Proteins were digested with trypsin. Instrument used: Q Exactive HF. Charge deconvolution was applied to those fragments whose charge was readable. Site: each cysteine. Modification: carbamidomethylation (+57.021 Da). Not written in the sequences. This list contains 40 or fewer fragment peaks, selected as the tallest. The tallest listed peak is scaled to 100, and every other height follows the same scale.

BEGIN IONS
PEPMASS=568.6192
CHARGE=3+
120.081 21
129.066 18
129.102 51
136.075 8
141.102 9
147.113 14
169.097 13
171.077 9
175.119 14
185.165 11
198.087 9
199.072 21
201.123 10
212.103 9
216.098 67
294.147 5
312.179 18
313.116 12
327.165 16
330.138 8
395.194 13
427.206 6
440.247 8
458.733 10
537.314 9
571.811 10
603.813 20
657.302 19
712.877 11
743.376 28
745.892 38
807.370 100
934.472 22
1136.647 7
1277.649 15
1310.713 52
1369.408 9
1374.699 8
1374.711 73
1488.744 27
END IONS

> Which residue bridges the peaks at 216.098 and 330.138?
The match is asparagine (N): gap 114.040, residue mass 114.043.

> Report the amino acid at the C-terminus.
K (lysine).

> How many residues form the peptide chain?
The peptide is 15 residues long.

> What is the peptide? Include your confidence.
{"TNNPASAIKPWETM[Oxidation]K": 0.99}

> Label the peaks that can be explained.
y1-H2O: 129.102
internal-PA-CO: 141.102
y1: 147.113
internal-PA: 169.097
b2-H2O: 198.087
b2-NH3: 199.072
internal-NP: 212.103
b2: 216.098
y2: 294.147
b3-NH3: 313.116
internal-PASA: 327.165
b3: 330.138
y3: 395.194
internal-PASAI: 440.247
y10-CH4SO++: 571.811
y10++: 603.813
y6: 807.370
y11: 1277.649
y12-CH4SO: 1310.713
y12: 1374.711
y13: 1488.744

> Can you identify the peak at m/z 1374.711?
The m/z 1374.711 peak is y12, meaning the last 12 residues (PASAIKPWETMK), charge 1+.

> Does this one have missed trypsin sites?
The peptide contains none.

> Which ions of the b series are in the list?
b2 and b3.